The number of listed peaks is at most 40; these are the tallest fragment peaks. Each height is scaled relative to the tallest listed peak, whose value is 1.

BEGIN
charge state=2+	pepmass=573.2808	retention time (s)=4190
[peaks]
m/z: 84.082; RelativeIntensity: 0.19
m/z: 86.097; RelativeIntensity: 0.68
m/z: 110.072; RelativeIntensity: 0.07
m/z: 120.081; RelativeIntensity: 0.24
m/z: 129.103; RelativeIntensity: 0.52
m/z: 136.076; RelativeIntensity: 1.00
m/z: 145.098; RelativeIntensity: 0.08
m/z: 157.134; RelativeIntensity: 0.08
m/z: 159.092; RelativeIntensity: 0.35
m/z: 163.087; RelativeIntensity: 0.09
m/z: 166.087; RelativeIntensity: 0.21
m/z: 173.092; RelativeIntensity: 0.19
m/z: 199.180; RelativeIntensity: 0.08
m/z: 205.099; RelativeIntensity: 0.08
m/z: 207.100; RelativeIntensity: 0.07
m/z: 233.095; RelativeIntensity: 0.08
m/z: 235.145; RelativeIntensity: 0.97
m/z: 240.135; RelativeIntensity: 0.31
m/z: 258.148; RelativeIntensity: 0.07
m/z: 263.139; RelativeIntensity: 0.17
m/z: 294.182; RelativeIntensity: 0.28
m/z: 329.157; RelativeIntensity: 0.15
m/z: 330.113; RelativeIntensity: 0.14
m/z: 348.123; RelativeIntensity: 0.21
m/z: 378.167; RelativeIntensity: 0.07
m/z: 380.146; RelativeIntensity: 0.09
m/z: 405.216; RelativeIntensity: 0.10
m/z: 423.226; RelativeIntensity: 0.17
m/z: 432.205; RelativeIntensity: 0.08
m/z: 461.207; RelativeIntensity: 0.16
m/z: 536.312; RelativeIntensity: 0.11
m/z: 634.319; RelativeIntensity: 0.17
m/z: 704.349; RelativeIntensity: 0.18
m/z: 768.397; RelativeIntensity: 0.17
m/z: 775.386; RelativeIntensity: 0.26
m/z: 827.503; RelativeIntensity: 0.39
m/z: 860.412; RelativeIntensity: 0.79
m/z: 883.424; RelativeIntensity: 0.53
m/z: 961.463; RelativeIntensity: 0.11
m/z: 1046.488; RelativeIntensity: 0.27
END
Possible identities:
- VYDTMIEKF, 99%
Theoretical neutral mass: 1144.5474 Da
Bonds covered: 7 of 8
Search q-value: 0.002
Protein: Receptor-type tyrosine-protein phosphatase zeta (PTPRZ1, P23471)
Protein positions: 338-346
Precursor neutral mass: 1144.547 Da
Order not shown by the fragments: T4-M5
Matched peaks:
ion	m/z
imm(K-NH3)	84.08
imm(L/I)	86.10
imm(F)	120.08
imm(Y)	136.08
y1	166.09
int(TM-CO)	205.10
int(TM)	233.10
a2	235.15
b2	263.14
y2	294.18
int(DTM-H2O)	330.11
int(DTM)	348.12
b3	378.17
int(YDT)	380.15
y3-H2O	405.22
y3	423.23
b4-H2O	461.21
y4	536.31
y6	768.40
y7	883.42
y8	1046.49

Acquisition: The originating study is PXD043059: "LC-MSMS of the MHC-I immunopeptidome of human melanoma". Derived from Homo sapiens. Recorded for this sample: extract: MHC class I immunoprecipitated peptides. Prep note: protease digestion skipped. The instrument was orbitrap.